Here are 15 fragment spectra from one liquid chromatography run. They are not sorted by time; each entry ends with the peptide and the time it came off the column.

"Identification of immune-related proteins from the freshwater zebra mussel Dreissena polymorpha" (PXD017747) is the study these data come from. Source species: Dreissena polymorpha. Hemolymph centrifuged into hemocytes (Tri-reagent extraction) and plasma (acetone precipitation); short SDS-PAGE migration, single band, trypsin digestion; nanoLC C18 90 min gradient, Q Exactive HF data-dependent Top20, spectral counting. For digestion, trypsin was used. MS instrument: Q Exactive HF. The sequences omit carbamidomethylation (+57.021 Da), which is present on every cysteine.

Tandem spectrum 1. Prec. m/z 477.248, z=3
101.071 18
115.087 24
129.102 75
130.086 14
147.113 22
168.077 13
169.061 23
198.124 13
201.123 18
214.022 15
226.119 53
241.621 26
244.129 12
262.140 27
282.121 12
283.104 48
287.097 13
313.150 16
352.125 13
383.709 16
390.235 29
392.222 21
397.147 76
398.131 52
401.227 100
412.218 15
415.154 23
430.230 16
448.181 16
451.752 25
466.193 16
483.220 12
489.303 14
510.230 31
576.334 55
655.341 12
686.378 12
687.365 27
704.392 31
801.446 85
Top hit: QGNDITPQSVKDK - 0.99
Assigned peaks: 101.071 = a1; 129.102 = y1-H2O; 130.086 = y1-NH3; 147.113 = y1; 168.077 = b2-H2O; 169.061 = b2-NH3; 198.124 = PQ-CO internal; 226.119 = PQ internal; 244.129 = y2-H2O; 262.140 = y2; 282.121 = b3-H2O; 283.104 = b3-NH3; 287.097 = GND internal; 313.150 = PQS internal; 390.235 = y3; 392.222 = y7-H2O++; 397.147 = b4-H2O; 398.131 = b4-NH3; 401.227 = y7++; 412.218 = PQSV internal; 415.154 = b4; 430.230 = SVKD internal; 451.752 = y8++; 489.303 = y4; 510.230 = b5-H2O; 576.334 = y5; 655.341 = PQSVKD internal; 686.378 = y6-H2O; 687.365 = y6-NH3; 704.392 = y6; 801.446 = y7
tR = 20.9 min

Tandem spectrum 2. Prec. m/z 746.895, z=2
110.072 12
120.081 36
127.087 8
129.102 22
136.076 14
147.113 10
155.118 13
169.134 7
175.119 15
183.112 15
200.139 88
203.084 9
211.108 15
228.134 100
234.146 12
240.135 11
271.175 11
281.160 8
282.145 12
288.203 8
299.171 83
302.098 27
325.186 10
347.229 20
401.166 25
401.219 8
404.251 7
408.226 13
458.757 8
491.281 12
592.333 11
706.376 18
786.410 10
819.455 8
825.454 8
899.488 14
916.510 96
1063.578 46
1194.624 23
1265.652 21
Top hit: NLAMFPLNTSGSLK - 0.99
Assigned peaks: 120.081 = Imm-F; 129.102 = y1-H2O; 147.113 = y1; 200.139 = a2; 203.084 = AM internal; 211.108 = b2-NH3; 228.134 = b2; 271.175 = a3; 281.160 = b3-H2O; 282.145 = b3-NH3; 299.171 = b3; 325.186 = PLN internal; 347.229 = y3; 404.251 = y4; 458.757 = y9++; 491.281 = y5; 592.333 = y6; 706.376 = y7; 819.455 = y8; 899.488 = y9-NH3; 916.510 = y9; 1063.578 = y10; 1194.624 = y11; 1265.652 = y12
tR = 73.5 min

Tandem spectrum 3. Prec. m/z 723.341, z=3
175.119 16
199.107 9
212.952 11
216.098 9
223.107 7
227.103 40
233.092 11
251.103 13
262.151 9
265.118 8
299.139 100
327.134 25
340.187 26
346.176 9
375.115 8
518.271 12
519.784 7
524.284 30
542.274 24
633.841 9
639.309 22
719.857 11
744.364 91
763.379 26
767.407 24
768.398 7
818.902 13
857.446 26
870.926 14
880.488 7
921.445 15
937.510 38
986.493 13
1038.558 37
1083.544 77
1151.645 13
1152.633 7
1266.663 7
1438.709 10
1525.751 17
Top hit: YYTSQSGDDLTGLKDYVSR - 0.99
Assigned peaks: 175.119 = y1; 216.098 = SQ internal; 262.151 = y2; 265.118 = YT internal; 299.139 = a2; 327.134 = b2; 375.115 = SGDD internal; 519.784 = y9++; 524.284 = y4; 633.841 = y11++; 639.309 = y5; 719.857 = y13++; 763.379 = y14++; 767.407 = y6; 818.902 = y15-NH3++; 870.926 = y16++; 880.488 = y7; 921.445 = y17++; 937.510 = y8; 1038.558 = y9; 1151.645 = y10; 1266.663 = y11; 1438.709 = y13; 1525.751 = y14
tR = 58.0 min

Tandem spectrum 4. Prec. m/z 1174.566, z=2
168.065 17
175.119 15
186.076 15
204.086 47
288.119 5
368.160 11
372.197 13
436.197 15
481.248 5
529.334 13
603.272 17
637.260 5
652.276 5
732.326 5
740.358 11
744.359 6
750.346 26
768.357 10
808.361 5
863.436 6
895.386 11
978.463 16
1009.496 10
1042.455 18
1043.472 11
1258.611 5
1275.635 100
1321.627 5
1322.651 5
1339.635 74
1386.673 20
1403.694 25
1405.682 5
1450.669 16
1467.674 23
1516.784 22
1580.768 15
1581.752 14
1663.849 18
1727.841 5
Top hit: LGTEGYFIQPTVFSGVTDNM[Oxidation]R - 0.99
Assigned peaks: 175.119 = y1; 288.119 = GTE internal; 368.160 = GYF internal; 372.197 = y3-CH4SO; 436.197 = y3; 481.248 = GYFI internal; 603.272 = b6-H2O; 652.276 = y5; 740.358 = a7; 744.359 = y7-CH4SO; 750.346 = b7-H2O; 768.357 = b7; 808.361 = y7; 863.436 = b8-H2O; 895.386 = y8; 978.463 = y9-CH4SO; 1009.496 = b9; 1042.455 = y9; 1275.635 = y12-CH4SO; 1321.627 = y12-H2O; 1339.635 = y12; 1403.694 = y13-CH4SO; 1450.669 = y13-NH3; 1467.674 = y13; 1516.784 = y14-CH4SO; 1580.768 = y14; 1663.849 = y15-CH4SO; 1727.841 = y15
tR = 78.4 min

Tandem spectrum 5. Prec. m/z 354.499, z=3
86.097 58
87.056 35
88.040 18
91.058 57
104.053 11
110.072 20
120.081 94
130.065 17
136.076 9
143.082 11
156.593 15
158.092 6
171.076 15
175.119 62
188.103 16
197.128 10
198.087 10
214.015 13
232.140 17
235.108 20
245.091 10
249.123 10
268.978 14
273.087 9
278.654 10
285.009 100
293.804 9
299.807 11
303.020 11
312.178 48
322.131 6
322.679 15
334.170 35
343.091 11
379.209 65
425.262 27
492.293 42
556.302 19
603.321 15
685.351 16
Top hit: NDFEMIHR - 0.99
Assigned peaks: 86.097 = Imm-L/I; 87.056 = a1; 88.040 = Imm-D; 104.053 = Imm-M; 110.072 = Imm-H; 120.081 = Imm-F; 156.593 = y2++; 158.092 = y1-NH3; 175.119 = y1; 278.654 = y4++; 312.178 = y2; 334.170 = y5-H2O++; 425.262 = y3; 556.302 = y4; 685.351 = y5
tR = 36.9 min

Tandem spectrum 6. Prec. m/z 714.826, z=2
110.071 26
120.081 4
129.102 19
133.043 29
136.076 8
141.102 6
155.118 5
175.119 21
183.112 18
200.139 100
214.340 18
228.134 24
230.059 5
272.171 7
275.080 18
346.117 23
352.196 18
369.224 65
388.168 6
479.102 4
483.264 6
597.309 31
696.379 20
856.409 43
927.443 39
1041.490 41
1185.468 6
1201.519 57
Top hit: NICNACVNNPPR - 0.99
Assigned peaks: 133.043 = Imm-C(cam); 175.119 = y1; 200.139 = a2; 228.134 = b2; 272.171 = y2; 275.080 = CN internal; 346.117 = CNA internal; 352.196 = y3-NH3; 369.224 = y3; 388.168 = b3; 483.264 = y4; 597.309 = y5; 696.379 = y6; 856.409 = y7; 927.443 = y8; 1041.490 = y9; 1201.519 = y10
tR = 28.6 min

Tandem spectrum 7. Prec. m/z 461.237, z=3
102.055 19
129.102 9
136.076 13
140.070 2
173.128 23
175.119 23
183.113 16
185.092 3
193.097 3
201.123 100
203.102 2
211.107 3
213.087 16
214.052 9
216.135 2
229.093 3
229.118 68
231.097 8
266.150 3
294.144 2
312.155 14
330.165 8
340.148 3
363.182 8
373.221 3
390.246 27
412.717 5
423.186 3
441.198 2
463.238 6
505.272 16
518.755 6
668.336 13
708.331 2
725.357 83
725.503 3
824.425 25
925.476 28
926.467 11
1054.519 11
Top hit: VEVETVGYDSKR - 0.99
Assigned peaks: 102.055 = Imm-E; 136.076 = Imm-Y; 175.119 = y1; 201.123 = a2; 203.102 = ET-CO internal; 211.107 = b2-H2O; 213.087 = ET-H2O internal; 216.135 = SK internal; 229.118 = b2; 231.097 = ET internal; 312.155 = VET-H2O internal; 330.165 = VET internal; 363.182 = y6++; 373.221 = y3-NH3; 390.246 = y3; 412.717 = y7++; 463.238 = y8++; 505.272 = y4; 518.755 = y9-H2O++; 668.336 = y5; 708.331 = y6-NH3; 725.357 = y6; 824.425 = y7; 925.476 = y8; 1054.519 = y9
tR = 29.8 min

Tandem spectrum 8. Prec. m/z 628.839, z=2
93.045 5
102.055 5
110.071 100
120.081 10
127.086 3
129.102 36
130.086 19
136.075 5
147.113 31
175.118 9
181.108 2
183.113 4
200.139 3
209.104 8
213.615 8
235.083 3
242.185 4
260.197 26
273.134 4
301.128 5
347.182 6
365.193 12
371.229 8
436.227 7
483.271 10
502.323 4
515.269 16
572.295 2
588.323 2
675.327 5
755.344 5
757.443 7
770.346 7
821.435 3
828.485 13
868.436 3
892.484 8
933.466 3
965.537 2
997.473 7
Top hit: LNHAM[Oxidation]TALEIK - 0.99
Assigned peaks: 102.055 = Imm-E; 110.071 = Imm-H; 129.102 = y1-H2O; 130.086 = y1-NH3; 147.113 = y1; 181.108 = HA-CO internal; 200.139 = a2; 209.104 = HA internal; 242.185 = y2-H2O; 260.197 = y2; 347.182 = b3-H2O; 365.193 = b3; 371.229 = y3-H2O; 436.227 = b4; 483.271 = y9-CH4SO++; 502.323 = y4; 515.269 = y9++; 572.295 = y10++; 755.344 = b7; 757.443 = y7-CH4SO; 821.435 = y7; 828.485 = y8-CH4SO; 868.436 = b8; 892.484 = y8; 965.537 = y9-CH4SO; 997.473 = b9
tR = 30.1 min

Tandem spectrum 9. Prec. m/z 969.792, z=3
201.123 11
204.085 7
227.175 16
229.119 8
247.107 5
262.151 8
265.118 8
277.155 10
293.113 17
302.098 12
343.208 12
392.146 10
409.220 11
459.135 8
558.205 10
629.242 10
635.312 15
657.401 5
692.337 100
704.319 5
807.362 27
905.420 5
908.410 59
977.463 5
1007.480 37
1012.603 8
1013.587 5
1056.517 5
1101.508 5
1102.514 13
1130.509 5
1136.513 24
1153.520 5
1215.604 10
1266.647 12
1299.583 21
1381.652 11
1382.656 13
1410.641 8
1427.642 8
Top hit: LLLTYAGEEFEDVQYEVTDGPEFSR - 0.99
Assigned peaks: 201.123 = VT internal; 227.175 = b2; 229.119 = EV internal; 247.107 = TY-H2O internal; 262.151 = y2; 265.118 = TY internal; 293.113 = YE internal; 392.146 = FED internal; 409.220 = y3; 635.312 = y5; 657.401 = b6-H2O; 692.337 = y6; 807.362 = y7; 908.410 = y8; 1007.480 = y9; 1136.513 = y10; 1299.583 = y11; 1381.652 = b12; 1382.656 = b12 13C; 1427.642 = y12
tR = 84.0 min

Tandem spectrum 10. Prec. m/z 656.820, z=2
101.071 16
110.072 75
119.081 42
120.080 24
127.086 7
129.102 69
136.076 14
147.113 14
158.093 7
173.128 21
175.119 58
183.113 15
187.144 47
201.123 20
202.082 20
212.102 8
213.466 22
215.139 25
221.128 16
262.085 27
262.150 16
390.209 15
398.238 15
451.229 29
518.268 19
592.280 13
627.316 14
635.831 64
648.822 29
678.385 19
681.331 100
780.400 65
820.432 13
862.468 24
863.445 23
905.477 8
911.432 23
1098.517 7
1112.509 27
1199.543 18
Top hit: LSSNMVYQQSR - 0.99
Assigned peaks: 101.071 = Imm-Q; 136.076 = Imm-Y; 158.093 = y1-NH3; 173.128 = a2; 175.119 = y1; 183.113 = b2-H2O; 201.123 = b2; 262.150 = y2; 390.209 = y3; 518.268 = y4; 681.331 = y5; 780.400 = y6; 911.432 = y7; 1112.509 = y9; 1199.543 = y10
tR = 34.7 min

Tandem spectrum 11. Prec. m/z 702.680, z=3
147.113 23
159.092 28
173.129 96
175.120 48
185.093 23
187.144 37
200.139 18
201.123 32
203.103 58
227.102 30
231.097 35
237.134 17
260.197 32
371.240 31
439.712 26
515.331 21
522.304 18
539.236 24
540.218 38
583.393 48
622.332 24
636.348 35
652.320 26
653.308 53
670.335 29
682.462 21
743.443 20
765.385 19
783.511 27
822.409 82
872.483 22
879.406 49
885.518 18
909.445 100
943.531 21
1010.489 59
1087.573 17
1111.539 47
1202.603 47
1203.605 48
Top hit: QYGAHLPEVTTSGENSFLR - 0.99
Assigned peaks: 173.129 = VT-CO internal; 175.120 = y1; 185.093 = TT-H2O internal; 201.123 = VT internal; 203.103 = TT internal; 227.102 = PE internal; 439.712 = b8-H2O++; 522.304 = y4; 539.236 = b5-H2O; 540.218 = b5-NH3; 636.348 = y5; 652.320 = b6-H2O; 653.308 = b6-NH3; 670.335 = b6; 765.385 = y6; 822.409 = y7; 879.406 = b8-NH3; 909.445 = y8; 1010.489 = y9; 1111.539 = y10
Likely co-fragmented peptide: VHATGGVWDEGSQTVIVPVR [z=3] - 237.134 = b2; 371.240 = y3; 583.393 = y5; 622.332 = b7; 682.462 = y6; 783.511 = y7
tR = 58.3 min

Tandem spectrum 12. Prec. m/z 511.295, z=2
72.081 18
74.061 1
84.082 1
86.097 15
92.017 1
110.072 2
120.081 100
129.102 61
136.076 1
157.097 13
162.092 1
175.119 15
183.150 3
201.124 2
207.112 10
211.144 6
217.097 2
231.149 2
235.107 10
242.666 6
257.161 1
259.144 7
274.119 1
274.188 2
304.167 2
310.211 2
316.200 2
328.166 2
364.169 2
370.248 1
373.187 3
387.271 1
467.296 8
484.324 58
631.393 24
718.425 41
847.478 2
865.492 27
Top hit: GVFSFPLVR - 0.99
Assigned peaks: 72.081 = Imm-V; 86.097 = Imm-L/I; 120.081 = Imm-F; 129.102 = a2; 157.097 = b2; 175.119 = y1; 183.150 = PL-CO internal; 207.112 = FS-CO internal; 211.144 = PL internal; 217.097 = FS-H2O internal; 235.107 = FS internal; 242.666 = y4++; 257.161 = y2-NH3; 274.188 = y2; 304.167 = b3; 310.211 = PLV internal; 316.200 = y5++; 370.248 = y3-NH3; 373.187 = b4-H2O; 387.271 = y3; 467.296 = y4-NH3; 484.324 = y4; 631.393 = y5; 718.425 = y6; 847.478 = b8; 865.492 = y7
tR = 76.6 min

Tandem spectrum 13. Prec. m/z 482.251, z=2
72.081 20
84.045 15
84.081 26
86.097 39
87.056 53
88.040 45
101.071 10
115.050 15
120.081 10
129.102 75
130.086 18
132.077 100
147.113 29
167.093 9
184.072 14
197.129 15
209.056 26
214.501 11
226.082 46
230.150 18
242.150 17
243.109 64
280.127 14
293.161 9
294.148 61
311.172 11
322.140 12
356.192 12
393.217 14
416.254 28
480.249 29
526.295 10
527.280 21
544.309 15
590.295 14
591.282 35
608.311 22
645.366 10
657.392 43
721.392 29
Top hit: NQLQSVM[Oxidation]K - 0.99
Assigned peaks: 72.081 = Imm-V; 84.045 = Imm-Q-NH3; 84.081 = Imm-K-NH3; 86.097 = Imm-L/I; 87.056 = a1; 101.071 = Imm-Q; 129.102 = y1-H2O; 130.086 = y1-NH3; 147.113 = y1; 226.082 = b2-NH3; 230.150 = y2-CH4SO; 242.150 = QL internal; 243.109 = b2; 294.148 = y2; 356.192 = b3; 393.217 = y3; 416.254 = y4-CH4SO; 480.249 = y4; 544.309 = y5-CH4SO; 590.295 = y5-H2O; 591.282 = y5-NH3; 608.311 = y5; 657.392 = y6-CH4SO; 721.392 = y6
tR = 19.2 min

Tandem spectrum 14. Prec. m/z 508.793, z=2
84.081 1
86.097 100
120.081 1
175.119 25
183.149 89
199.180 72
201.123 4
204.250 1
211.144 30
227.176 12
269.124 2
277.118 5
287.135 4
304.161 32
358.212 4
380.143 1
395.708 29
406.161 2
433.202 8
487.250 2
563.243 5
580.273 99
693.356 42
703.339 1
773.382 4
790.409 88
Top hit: IIPIFEER - 0.99
Assigned peaks: 86.097 = Imm-L/I; 120.081 = Imm-F; 175.119 = y1; 183.149 = IP-CO internal; 199.180 = a2; 211.144 = IP internal; 227.176 = b2; 277.118 = FE internal; 287.135 = y2-NH3; 304.161 = y2; 358.212 = PIF internal; 395.708 = y6++; 406.161 = FEE internal; 433.202 = y3; 563.243 = y4-NH3; 580.273 = y4; 693.356 = y5; 773.382 = y6-NH3; 790.409 = y6
tR = 65.0 min

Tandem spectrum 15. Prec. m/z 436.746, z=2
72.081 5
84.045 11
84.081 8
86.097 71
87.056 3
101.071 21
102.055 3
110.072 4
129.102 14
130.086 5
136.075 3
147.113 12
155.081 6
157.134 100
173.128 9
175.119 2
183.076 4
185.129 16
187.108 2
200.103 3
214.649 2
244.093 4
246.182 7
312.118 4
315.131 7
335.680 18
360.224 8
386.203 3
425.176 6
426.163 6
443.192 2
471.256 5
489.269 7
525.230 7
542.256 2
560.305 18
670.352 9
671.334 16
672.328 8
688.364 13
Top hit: AIQAENVK - 0.99
Assigned peaks: 72.081 = Imm-V; 84.045 = Imm-E-H2O; 84.081 = Imm-K-NH3; 86.097 = Imm-L/I; 87.056 = Imm-N; 101.071 = Imm-Q; 102.055 = Imm-E; 129.102 = y1-H2O; 130.086 = y1-NH3; 147.113 = y1; 157.134 = a2; 185.129 = b2; 200.103 = QA internal; 244.093 = EN internal; 246.182 = y2; 315.131 = AEN internal; 335.680 = y6-H2O++; 360.224 = y3; 443.192 = QAEN internal; 471.256 = y4-H2O; 489.269 = y4; 560.305 = y5; 670.352 = y6-H2O; 671.334 = y6-NH3; 688.364 = y6
tR = 18.1 min